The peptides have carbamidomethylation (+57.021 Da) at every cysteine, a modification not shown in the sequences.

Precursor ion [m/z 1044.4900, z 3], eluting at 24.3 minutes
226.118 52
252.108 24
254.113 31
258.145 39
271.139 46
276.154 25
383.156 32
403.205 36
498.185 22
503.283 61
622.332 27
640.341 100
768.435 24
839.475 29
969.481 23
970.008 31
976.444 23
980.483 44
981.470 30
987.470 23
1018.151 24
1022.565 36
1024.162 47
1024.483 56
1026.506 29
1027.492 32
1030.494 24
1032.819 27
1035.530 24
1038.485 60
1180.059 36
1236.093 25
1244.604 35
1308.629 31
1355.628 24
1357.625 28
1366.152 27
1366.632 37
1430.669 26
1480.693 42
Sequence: (carb)-QVEDEKNSFREQLEEEEEAKHNLEK at M+1 (0.90)
PTMs: carbamylation on the N-terminus
Formula: C130H204N38O52
Explained intensity: 50%
Bond coverage: 10 of 24
Organism: Homo sapiens
Precursor neutral mass: 3130.448 Da (M+1 peak)
Order taken from the database: Q1-V2, E5-K6, N7-E14, N22-L23, E24-K25
Peak identities:
| m/z | ion |
|---|---|
| 640.341 | y(5) |
| 503.283 | y(4) |
| 1038.485 | p-NH3+++ |
| 271.139 | b(2) |
| 258.145 | y(2)-H2O |
| 1180.059 | y(19)++ |
| 383.156 | b(3)-NH3 |
| 254.113 | b(2)-NH3 |
| 1308.629 | y(21)++ |
| 839.475 | y(7) |
| 1357.625 | y(22)-NH3++ |
| 1366.152 | y(22)++ |
| 622.332 | y(5)-H2O |
| 1430.669 | y(23)++ |
| 276.154 | y(2) |
| 252.108 | internal HN |
| 768.435 | y(6) |
| 1355.628 | y(11) |
| 498.185 | b(4)-NH3 |

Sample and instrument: Taxon: Homo sapiens. Sample details: material: lung tissue; clinical group: lung squamous cell carcinoma tumor; method: label-free LC-MS/MS, Q Exactive, basic reversed-phase fractionation; fraction: bRPLC fraction 10. The peptides result from digestion with trypsin. Acquired with HCD fragmentation.